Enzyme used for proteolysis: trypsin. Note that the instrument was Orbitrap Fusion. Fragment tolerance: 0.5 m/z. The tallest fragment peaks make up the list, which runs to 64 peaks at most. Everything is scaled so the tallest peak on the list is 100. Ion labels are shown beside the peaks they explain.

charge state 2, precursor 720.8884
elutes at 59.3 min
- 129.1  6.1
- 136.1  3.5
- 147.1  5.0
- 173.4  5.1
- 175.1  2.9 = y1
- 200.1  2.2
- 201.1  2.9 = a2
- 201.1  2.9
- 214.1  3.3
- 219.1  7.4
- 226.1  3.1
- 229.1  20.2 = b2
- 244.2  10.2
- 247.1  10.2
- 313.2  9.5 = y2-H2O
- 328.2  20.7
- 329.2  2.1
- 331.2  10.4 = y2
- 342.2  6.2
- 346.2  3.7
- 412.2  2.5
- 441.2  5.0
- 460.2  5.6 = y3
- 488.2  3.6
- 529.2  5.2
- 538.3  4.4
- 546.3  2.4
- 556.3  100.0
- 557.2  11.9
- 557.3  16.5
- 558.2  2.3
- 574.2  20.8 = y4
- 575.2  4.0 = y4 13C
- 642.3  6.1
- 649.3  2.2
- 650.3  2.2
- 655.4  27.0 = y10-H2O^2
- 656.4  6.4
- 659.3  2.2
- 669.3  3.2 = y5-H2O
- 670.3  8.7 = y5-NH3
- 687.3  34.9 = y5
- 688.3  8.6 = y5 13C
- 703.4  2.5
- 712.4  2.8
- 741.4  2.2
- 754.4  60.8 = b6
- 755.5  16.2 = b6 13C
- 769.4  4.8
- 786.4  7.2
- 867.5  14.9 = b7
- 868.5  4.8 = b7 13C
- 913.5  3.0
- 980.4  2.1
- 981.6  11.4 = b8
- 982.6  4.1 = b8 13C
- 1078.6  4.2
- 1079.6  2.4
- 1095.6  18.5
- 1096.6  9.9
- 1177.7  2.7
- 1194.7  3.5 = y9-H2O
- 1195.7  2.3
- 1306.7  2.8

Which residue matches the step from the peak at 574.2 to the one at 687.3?
Difference 113.1, in line with leucine or isoleucine (L/I) (residue mass 113.1).

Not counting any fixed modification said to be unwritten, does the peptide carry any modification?
Negative.

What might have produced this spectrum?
{"LDQIHFINERR": "99%"}

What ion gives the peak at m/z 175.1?
Peak at m/z 175.1, assigned y1: the last residue (R), charge 1+.

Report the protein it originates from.
E1A-binding protein p400 (Ep400, Q8CHI8), residues 1668 to 1678.